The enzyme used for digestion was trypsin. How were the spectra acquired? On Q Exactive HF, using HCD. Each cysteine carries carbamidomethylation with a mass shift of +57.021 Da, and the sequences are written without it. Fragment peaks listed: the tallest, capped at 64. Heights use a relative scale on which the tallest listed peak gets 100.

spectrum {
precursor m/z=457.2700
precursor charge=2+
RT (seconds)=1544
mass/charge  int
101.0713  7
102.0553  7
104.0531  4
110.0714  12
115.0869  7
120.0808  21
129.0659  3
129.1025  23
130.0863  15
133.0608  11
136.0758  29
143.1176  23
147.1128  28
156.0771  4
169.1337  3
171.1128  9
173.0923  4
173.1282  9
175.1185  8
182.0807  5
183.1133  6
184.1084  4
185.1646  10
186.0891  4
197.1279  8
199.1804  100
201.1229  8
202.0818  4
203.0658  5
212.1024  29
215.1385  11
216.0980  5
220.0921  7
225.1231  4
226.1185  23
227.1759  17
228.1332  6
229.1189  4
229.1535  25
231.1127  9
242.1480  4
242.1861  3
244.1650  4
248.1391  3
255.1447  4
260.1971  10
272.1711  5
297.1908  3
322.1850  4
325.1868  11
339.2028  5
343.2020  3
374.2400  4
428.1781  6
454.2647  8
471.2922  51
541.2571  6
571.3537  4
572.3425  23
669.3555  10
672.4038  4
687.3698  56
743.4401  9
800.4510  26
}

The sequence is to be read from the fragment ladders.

The 2+ precursor ion, m/z 457.2700, has neutral mass 912.525 Da.

y ladder from the C-terminus, baseline water + proton = 19.018:
y1 147.1128: +128.0950 = K
y2 260.1971: +113.0843 = L/I
y3 374.2400: +114.0429 = N
y4 471.2922: +97.0522 = P
y5 572.3425: +101.0503 = T
y6 687.3698: +115.0273 = D
y7 800.4510: +113.0812 = L/I
Subtract the last y ion from the whole peptide (MH+): 113.08 = L/I

ILDTPNLK matches; calculated mass 912.528 Da. The masses do not tell L from I, so that choice is not read from the ladders.

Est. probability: 99%
Explained peaks: y1 (147.1128), y2 (260.1971), y3 (374.2400), y4 (471.2922), y5 (572.3425), y6 (687.3698), y7 (800.4510), b2 (227.1759), y1-H2O (129.1025), y1-NH3 (130.0863), y2-H2O (242.1861), y4-NH3 (454.2647), y6-H2O (669.3555), a2 (199.1804), int. PN-CO (184.1084), int. LD-CO (201.1229), int. PN (212.1024), int. NL (228.1332), int. LD (229.1189), int. PNL (325.1868), int. DTPN (428.1781)